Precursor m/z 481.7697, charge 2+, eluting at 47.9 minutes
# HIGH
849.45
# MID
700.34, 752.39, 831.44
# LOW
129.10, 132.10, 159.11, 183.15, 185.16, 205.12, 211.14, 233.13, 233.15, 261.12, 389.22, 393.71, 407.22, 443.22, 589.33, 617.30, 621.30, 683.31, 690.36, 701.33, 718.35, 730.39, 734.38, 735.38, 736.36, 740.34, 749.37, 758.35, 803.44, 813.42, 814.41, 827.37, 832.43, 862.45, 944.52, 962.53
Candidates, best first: {"LPYKGGNTL": 0.99}
PTMs: none | Backbone bonds with an ion: 5 of 8 | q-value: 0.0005 | Precursor neutral mass: 961.525 Da
Peak labels: y1 = 132.10 | a2 = 183.15 | b2 = 211.14 | int(PY-CO) = 233.13 | y2 = 233.15 | int(PY) = 261.12 | int(PYK) = 389.22 | b8-H2O²⁺ = 407.22 | y5-H2O = 443.22 | y6 = 589.33 | int(PYKGGN) = 617.30 | b7 = 730.39 | y7-H2O = 734.38 | y7 = 752.39 | a8 = 803.44 | b8-H2O = 813.42 | b8-NH3 = 814.41 | b8 = 831.44 | y8 = 849.45 | prec = 962.53

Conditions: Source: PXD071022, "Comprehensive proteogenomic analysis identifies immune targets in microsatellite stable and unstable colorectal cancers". Sample origin: Homo sapiens. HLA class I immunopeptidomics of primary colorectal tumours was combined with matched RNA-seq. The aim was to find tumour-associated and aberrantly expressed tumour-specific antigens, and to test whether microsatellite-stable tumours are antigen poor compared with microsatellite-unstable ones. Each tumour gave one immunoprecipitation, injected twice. There was no protease digestion in this experiment. Measurements were performed with Orbitrap Ascend as the instrument.